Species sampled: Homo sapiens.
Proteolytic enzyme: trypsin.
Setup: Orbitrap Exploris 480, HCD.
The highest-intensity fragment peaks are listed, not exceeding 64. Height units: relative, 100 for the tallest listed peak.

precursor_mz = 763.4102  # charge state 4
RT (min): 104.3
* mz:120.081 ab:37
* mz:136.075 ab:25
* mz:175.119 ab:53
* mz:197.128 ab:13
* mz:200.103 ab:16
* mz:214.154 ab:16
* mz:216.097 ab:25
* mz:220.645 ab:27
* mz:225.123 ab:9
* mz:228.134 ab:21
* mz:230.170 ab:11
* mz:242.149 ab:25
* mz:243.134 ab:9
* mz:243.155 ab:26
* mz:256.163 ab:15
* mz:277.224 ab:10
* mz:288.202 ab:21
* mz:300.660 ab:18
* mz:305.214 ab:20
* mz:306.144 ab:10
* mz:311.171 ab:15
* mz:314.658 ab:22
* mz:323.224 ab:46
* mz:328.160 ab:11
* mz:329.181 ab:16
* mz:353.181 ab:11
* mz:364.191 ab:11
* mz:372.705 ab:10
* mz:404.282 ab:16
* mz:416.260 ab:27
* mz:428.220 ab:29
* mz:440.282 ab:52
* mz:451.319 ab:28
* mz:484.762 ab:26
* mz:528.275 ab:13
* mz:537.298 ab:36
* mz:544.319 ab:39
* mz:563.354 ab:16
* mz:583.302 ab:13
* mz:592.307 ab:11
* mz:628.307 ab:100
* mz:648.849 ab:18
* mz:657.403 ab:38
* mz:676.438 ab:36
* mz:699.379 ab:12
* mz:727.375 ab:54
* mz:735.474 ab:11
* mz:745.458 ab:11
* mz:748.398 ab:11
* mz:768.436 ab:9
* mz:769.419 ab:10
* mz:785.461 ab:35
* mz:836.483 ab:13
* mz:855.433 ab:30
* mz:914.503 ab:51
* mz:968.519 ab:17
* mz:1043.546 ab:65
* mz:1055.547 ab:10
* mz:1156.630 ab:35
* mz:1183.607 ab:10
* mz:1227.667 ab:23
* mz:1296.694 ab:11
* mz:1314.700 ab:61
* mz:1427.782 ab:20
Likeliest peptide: [TMTpro]-YC[Carbamidomethyl]VQLSQIQAQISALEEQLQQIR, 99%
Theoretical neutral mass: 3049.6191 Da; Cleavages seen: 19 of 22; Protein: Keratin, type I cytoskeletal 10 (KRT10, P13645); Residues: 400-422; Observed mass: 3049.612 Da; Order taken from the database: Y1-C2, Q9-Q11
Matched peaks:
immonium Y	136.08
y1	175.12
internal-QA	200.10
internal-QL-CO	214.15
internal-SQ	216.10
internal-LE-H2O	225.12
internal-VQ	228.13
internal-QL	242.15
internal-LE	243.13
y2	288.20
whole tag	305.21
internal-QLS-H2O	311.17
internal-QAQ	328.16
internal-QLS	329.18
y3	416.26
a1	440.28
y4	544.32
b2	628.31
y11-H2O 2+	648.85
y5	657.40
a3	699.38
b3	727.38
y6-NH3	768.44
y13-H2O 2+	769.42
y6	785.46
b4	855.43
y7	914.50
b5	968.52
y8	1043.55
b6	1055.55
y9	1156.63
b7	1183.61
y10	1227.67
b8	1296.69
y11	1314.70
y12	1427.78